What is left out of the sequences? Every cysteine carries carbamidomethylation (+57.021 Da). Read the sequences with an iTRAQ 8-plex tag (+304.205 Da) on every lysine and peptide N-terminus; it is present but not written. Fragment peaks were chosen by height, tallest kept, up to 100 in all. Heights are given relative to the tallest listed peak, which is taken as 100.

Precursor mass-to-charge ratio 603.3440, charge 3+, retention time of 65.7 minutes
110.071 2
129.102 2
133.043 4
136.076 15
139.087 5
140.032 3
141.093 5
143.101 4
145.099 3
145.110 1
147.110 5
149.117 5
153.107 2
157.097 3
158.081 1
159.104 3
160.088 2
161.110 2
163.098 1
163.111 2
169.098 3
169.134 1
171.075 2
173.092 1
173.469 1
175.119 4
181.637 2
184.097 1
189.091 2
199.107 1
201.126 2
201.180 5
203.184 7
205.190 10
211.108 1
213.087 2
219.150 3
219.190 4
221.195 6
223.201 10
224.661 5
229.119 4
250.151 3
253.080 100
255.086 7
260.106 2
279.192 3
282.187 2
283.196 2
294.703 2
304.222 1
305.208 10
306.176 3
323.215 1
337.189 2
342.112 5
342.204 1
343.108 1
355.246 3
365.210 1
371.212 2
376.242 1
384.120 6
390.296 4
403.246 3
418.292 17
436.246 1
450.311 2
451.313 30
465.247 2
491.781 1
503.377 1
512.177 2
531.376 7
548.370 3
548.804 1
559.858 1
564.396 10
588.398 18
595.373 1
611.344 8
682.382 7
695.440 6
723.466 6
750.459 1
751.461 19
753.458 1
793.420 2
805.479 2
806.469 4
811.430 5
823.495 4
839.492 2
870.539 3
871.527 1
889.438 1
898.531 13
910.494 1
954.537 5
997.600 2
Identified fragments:
C(cam) immonium: 133.043
Y immonium: 136.076
y(2)(2+): 306.176
a(1): 390.296
b(1): 418.292
y(1): 451.313
a(2): 503.377
b(2): 531.376
b(3): 588.398
y(2): 611.344
y(3): 682.382
a(4): 723.466
b(4): 751.461
y(4)-18: 793.420
y(4): 811.430
b(5): 898.531
y(5): 910.494
b(6): 997.600
Peptide candidates: {"IIGYFVEACK": "99%"}
Modified residues: only the fixed ones | Formula: C70[13C]14H134N18[15N]2O21S | Theoretical neutral mass: 1807.0164 Da | Cleavages seen: 9 of 9 | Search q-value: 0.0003 | Precursor neutral mass: 1807.010 Da | Residues whose order the peaks leave open: none

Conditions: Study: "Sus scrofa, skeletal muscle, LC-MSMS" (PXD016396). The sample material stems from Sus scrofa domesticus. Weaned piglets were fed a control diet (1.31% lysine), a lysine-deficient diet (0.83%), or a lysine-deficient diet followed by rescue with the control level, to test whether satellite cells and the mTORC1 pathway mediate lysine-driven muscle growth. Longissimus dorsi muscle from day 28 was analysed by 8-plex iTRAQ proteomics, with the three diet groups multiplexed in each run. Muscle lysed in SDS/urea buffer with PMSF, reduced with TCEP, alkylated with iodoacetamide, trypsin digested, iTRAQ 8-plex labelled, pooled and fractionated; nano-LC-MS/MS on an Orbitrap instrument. Experimental condition: run type: fraction series; strain: Duroc x Landrace x Large White crossbred; material: longissimus dorsi skeletal muscle; multiplexed diets: control (1.31% lysine), lysine deficiency (0.83% lysine), lysine rescue, pooled reference; fraction: 8. Cleavage enzyme: trypsin. MS2 spectra: HCD, acquired on Orbitrap Fusion.